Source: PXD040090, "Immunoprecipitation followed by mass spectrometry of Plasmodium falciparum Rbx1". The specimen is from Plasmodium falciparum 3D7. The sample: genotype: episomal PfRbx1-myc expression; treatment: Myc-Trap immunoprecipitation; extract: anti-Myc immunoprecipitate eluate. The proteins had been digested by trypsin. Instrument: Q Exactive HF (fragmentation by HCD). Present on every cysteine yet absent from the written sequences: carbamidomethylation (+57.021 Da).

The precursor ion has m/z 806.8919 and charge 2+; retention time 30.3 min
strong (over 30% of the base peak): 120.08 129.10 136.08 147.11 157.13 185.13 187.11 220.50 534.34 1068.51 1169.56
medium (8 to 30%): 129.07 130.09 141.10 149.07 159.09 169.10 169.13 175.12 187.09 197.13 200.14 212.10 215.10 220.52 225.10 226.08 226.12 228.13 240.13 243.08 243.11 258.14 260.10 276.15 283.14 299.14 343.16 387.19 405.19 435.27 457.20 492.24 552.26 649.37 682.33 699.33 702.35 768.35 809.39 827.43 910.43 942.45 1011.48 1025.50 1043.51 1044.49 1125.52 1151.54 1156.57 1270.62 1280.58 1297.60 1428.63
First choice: DVQNLTDKFFEEK [probable]
Chemical formula: C72H109N17O25; Error: -5.5 ppm; Matched intensity: 39%; Backbone bonds with an ion: 11 of 12; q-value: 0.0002; Measured neutral mass: 1611.769 Da; Stretches of unproven order: D1-V2
Ion assignments:
m/z 120.08: imm. F
m/z 129.10: y(1)-H2O
m/z 130.09: y(1)-NH3
m/z 147.11: y(1)
m/z 187.11: a(2)
m/z 215.10: b(2)
m/z 258.14: y(2)-H2O
m/z 276.15: y(2)
m/z 343.16: b(3)
m/z 387.19: y(3)-H2O
m/z 405.19: y(3)
m/z 457.20: b(4)
m/z 492.24: internal TDKF
m/z 552.26: y(4)
m/z 699.33: y(5)
m/z 768.35: b(7)-H2O
m/z 827.43: y(6)
m/z 942.45: y(7)
m/z 1025.50: y(8)-H2O
m/z 1043.51: y(8)
m/z 1044.49: b(9)-NH3
m/z 1156.57: y(9)
m/z 1270.62: y(10)